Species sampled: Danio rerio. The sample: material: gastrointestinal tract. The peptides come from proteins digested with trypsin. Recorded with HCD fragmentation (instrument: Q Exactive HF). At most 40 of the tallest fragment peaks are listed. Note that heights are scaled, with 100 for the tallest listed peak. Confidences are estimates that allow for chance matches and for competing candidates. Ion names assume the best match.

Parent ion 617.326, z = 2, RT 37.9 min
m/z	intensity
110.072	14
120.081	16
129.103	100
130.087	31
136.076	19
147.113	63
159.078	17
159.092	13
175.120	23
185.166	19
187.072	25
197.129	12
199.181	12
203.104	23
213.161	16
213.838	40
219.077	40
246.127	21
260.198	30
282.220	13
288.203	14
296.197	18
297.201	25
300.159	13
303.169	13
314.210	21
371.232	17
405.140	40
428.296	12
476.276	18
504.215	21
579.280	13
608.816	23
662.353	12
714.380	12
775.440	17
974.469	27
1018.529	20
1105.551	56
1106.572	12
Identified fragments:
- 147.113: y1+
- 260.198: y2+
- 476.276: y4+
- 662.353: y5+
- 775.440: y6+
- 1018.529: y8+
- 1105.551: y9+
- 974.469: b8+
- 129.103: y1-H2O+
- 130.087: y1-NH3+
- 371.232: y3-H2O+
- 608.816: precursor-NH3++
- 159.092: Imm-W
Rank 1: KSNELWSEIK (0.99)
Modified residues: none
Molecular formula: C55H88N14O18
Monoisotopic mass: 1232.6401 Da
Bond coverage: 7 of 9
Protein: Exportin-2 (cse1l, Q7SZC2)
Species: Danio rerio